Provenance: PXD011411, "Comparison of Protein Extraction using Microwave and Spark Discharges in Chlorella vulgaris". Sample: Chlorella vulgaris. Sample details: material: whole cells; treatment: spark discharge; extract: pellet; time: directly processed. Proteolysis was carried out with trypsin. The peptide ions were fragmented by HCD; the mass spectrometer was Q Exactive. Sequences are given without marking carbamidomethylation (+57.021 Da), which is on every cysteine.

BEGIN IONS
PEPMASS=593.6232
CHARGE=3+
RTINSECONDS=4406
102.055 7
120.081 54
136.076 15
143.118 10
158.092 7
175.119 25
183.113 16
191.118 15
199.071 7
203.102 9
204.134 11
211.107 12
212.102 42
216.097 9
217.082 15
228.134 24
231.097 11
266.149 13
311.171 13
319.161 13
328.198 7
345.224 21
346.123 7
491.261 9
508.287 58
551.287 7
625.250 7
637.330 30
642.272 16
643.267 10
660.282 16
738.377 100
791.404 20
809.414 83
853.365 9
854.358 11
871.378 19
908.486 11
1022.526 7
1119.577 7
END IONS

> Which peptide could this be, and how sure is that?
LNTDESPNVATEYGIR (prob. 99%)

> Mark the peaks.
immonium E = 102.055, immonium Y = 136.076, y1-NH3+ = 158.092, y1+ = 175.119, internal TD-H2O = 199.071, internal TE-CO = 203.102, b2-NH3+ = 211.107, internal PN = 212.102, internal NT = 216.097, internal TD = 217.082, b2+ = 228.134, internal TE = 231.097, b3-H2O+ = 311.171, y3-NH3+ = 328.198, y3+ = 345.224, internal TDE = 346.123, y4-NH3+ = 491.261, y4+ = 508.287, y10-H2O++ = 551.287, y5+ = 637.330, b6-H2O+ = 642.272, b6+ = 660.282, y6+ = 738.377, y7-H2O+ = 791.404, y7+ = 809.414, b8-H2O+ = 853.365, b8-NH3+ = 854.358, b8+ = 871.378, y8+ = 908.486, y9+ = 1022.526, y10+ = 1119.577

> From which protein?
Thioredoxin domain-containing protein (D9Q98_004312, A0A9D4TS18), residues 114 to 129.

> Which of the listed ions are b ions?
b2, b6 and b8.